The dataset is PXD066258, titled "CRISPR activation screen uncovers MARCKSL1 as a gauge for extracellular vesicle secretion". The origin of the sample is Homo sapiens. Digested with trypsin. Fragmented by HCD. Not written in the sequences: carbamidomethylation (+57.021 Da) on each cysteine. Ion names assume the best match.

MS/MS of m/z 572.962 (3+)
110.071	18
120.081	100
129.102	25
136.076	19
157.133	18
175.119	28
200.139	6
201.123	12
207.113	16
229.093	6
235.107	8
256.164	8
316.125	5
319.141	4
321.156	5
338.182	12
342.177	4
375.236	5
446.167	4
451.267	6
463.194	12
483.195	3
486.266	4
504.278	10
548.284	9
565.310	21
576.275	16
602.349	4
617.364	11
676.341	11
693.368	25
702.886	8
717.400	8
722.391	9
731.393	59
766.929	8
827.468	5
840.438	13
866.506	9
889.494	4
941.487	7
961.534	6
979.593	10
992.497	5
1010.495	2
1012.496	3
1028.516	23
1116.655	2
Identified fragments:
y1+ +R: 175.119
y2+ +Y: 338.182
y3+ +L: 451.267
y4+ +N: 565.310
y5+ +Q: 693.368
y6+ +F: 840.438
y7+ +T: 941.487
y8+ +S: 1028.516
b2+ +FS: 235.107
b4+ +NN: 463.194
b5+ +I: 576.275
y4-NH3+: 548.284
y5-NH3+: 676.341
b4-NH3+: 446.167
a2+: 207.113
a3+: 321.156
int(IS): 201.123
int(NN): 229.093
int(SNN): 316.125
int(NNI): 342.177
imm. F: 120.081
imm. Y: 136.076
Peptide: FSNNIISTFQNLYR
Probability: 99%
Modifications: none
Calculated monoisotopic mass: 1715.8631 Da
Source protein: SR-related and CTD-associated factor 8 (SCAF8, Q9UPN6)
Residues: 88-101
Residues whose order the peaks leave open: F1-S2